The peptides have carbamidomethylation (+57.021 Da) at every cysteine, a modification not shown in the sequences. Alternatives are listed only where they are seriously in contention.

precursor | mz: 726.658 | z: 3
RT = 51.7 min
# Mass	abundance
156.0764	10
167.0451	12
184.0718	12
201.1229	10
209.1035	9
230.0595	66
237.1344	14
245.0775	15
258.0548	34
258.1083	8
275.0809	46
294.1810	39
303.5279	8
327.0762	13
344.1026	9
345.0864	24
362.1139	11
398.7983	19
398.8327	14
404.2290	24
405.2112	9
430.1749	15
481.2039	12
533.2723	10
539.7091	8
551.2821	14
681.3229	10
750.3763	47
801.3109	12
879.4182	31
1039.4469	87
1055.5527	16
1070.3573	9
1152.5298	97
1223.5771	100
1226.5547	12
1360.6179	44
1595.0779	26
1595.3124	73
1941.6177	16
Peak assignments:
- 294.1810: y2 +FK
- 551.2821: y4 +EQ
- 750.3763: y6 +AQ
- 879.4182: y7 +E
- 1039.4469: y8 +C
- 1152.5298: y9 +L
- 1223.5771: y10 +A
- 1360.6179: y11 +H
- 275.0809: b2 +CN
- 362.1139: b3 +S
- 404.2290: y3-18
- 405.2112: y3-17
- 533.2723: y4-18
- 258.0548: b2-17
- 344.1026: b3-18
- 345.0864: b3-17
- 801.3109: b7-17
- 201.1229: internal-SL
- 209.1035: internal-HA
- 237.1344: internal-VH
- 245.0775: internal-DE
- 258.1083: internal-QE
- 481.2039: internal-DEVH
Suggested sequence: CNSLDEVHALCEAQEQFK 99%
PTMs: only the fixed ones
Elemental formula: C90H140N26O33S2
Monoisotopic mass: 2176.9518 Da
Taxon: Schistosoma mansoni
Residues whose order the peaks leave open: C1-N2, L4-V7, A13-Q14, E15-Q16, F17-K18

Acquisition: The sample was sourced from Schistosoma mansoni. Sample details: material: esophageal fragment; time: adult, 45 days after mouse infection. The digest was prepared with trypsin.